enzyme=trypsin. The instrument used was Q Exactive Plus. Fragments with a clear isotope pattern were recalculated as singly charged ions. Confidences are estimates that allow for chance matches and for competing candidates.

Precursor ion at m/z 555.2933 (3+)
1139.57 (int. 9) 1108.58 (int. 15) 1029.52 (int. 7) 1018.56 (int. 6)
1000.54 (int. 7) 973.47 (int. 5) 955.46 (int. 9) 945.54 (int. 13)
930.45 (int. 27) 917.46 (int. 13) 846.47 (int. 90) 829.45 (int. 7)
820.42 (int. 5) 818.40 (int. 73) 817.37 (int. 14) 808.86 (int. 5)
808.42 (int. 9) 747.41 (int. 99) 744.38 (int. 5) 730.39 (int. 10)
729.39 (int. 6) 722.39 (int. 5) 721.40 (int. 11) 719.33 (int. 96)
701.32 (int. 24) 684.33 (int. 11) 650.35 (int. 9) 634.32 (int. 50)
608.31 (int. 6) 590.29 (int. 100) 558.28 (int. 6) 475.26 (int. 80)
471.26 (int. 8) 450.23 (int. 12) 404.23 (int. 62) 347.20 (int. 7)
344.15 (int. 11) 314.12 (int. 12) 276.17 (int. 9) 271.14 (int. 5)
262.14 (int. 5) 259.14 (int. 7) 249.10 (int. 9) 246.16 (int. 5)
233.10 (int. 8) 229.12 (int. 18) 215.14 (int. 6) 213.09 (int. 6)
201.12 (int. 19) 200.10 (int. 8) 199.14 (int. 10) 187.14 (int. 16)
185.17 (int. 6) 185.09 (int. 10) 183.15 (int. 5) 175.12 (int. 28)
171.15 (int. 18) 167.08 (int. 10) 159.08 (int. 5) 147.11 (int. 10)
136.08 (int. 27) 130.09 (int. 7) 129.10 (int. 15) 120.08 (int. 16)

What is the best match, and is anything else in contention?
KNVEYLVVEDAGATR [0.99]

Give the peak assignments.
mz,ion
175.12,y1
276.17,y2
347.20,y3
404.23,y4
475.26,y5
590.29,y6
719.33,y7
818.40,y8
471.26,b4
634.32,b5
747.41,b6
846.47,b7
945.54,b8
259.14,y2-NH3
701.32,y7-H2O
450.23,y9-H2O²⁺
729.39,b6-H2O
730.39,b6-NH3
829.45,b7-NH3
171.15,internal VV-CO
199.14,internal VV
200.10,internal AGA
201.12,internal VE-CO
229.12,internal VE
344.15,internal VED
136.08,immonium Y

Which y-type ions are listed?
y1, y2, y3, y4, y5, y6, y7 and y8.

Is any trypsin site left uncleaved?
Cleavage did not occur after K1; the total is 1.

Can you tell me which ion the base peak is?
m/z 590.29 is due to y6, that is, the last 6 residues (DAGATR), charge 1+.